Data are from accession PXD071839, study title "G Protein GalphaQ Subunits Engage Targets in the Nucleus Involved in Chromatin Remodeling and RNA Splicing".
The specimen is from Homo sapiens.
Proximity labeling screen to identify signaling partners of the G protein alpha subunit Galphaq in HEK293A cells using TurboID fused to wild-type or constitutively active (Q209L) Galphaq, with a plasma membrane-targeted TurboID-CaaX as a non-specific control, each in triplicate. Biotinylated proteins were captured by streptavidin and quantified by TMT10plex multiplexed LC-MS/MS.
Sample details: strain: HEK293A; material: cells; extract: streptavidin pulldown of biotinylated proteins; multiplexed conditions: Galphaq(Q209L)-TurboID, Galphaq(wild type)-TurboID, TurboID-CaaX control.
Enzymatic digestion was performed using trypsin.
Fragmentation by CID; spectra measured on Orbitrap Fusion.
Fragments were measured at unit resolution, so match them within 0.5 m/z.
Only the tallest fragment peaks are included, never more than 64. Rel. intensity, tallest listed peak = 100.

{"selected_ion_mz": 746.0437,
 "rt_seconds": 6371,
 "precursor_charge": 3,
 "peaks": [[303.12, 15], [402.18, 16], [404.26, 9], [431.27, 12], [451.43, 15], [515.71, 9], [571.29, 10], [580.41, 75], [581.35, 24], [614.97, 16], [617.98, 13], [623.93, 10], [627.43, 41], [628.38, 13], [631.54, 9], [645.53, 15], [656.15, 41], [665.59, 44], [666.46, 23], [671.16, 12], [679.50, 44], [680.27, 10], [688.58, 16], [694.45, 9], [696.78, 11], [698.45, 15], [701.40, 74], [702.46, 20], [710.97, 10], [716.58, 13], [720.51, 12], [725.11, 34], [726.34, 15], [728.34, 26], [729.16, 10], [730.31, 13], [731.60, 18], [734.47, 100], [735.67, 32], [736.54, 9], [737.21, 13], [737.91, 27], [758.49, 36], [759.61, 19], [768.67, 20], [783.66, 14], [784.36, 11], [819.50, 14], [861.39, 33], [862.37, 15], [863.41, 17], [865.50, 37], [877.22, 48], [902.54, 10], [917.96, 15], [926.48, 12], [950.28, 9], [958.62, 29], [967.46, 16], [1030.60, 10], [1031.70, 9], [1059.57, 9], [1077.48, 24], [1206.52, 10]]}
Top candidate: (+304.21)-VQLLGSQESEC(+57.02)PDSVQR
Posterior probability: 0.99
Explained intensity: 47% | Bond coverage: 11 of 16 | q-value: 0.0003 | Protein's organism: Homo sapiens | Order taken from the database: Q2-L3, G5-S6, P12-S14, Q16-R17
Peak identities: 580.41 b8++, 701.40 y6, 679.50 b10-H2O++, 627.43 b3-H2O, 865.50 b13-H2O++, 758.49 b4, 861.39 y7, 958.62 b15-H2O++, 1077.48 y9, 702.46 y6 isotope, 768.67 b11++, 759.61 b4 isotope, 967.46 b15++, 688.58 b10++, 614.97 b9-H2O++, 402.18 y3, 645.53 b3, 917.96 b14++, 862.37 y7 isotope, 303.12 y2, 628.38 b3-H2O isotope, 431.27 y7++, 1030.60 b7, 902.54 b6, 623.93 b9++, 1206.52 y10, 404.26 b1